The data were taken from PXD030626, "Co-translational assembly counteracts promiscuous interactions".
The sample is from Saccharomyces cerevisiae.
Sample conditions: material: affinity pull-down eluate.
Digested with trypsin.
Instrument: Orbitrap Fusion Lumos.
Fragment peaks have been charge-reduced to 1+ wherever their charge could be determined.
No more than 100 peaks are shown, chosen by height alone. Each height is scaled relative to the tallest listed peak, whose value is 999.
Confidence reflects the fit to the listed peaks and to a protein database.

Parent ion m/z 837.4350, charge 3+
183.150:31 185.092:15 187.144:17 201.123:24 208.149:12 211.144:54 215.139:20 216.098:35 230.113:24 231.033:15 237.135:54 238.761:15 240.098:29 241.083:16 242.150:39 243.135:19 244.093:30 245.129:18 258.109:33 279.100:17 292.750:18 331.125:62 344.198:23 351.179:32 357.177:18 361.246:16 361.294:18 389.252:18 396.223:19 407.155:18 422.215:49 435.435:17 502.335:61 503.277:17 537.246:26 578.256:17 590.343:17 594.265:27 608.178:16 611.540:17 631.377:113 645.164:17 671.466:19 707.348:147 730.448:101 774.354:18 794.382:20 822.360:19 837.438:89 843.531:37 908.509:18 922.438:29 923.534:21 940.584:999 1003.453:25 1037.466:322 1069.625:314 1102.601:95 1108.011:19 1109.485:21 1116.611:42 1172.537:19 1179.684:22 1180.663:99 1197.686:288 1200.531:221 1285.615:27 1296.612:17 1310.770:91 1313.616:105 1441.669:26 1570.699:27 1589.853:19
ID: VHNAN(+0.98)GISQDYLQEPLVELLTR - 98%
PTMs: deamidation on N5
Monoisotopic mass: 2509.2813 Da
Precursor error: +0.8 ppm
Intensity explained: 86%
Cleavages seen: 18 of 21
Source protein: eIF-2-alpha kinase activator GCN1 (GCN1, P33892)
Location: 894-915
Neutral mass: 2509.283 Da
Stretches of unproven order: V1-H2, L20-R22
Ions assigned: y3 389.252, y4 502.335, y5 631.377, y6 730.448, y7 843.531, y8 940.584, y9 1069.625, y10 1197.686, y11 1310.770, b2 237.135, b3 351.179, b4 422.215, b5 537.246, b6 594.265, b7 707.348, b8 794.382, b9 922.438, b10 1037.466, b11 1200.531, b12 1313.616, b13 1441.669, y10-H2O 1179.684, y10-NH3 1180.663, y10-H2O²⁺ 590.343, a11 1172.537, a12 1285.615, prec³⁺ 837.438, int. PL-CO 183.150, int. LT-CO 187.144, int. IS 201.123, int. PL 211.144, int. LT 215.139, int. SQ 216.098, int. QE-CO 230.113, int. QE-H2O 240.098, int. LQ 242.150, int. EL 243.135, int. QD 244.093, int. QE 258.109, int. DY 279.100, int. SQD 331.125, int. AN(+0.98)GI 357.177, int. QDY 407.155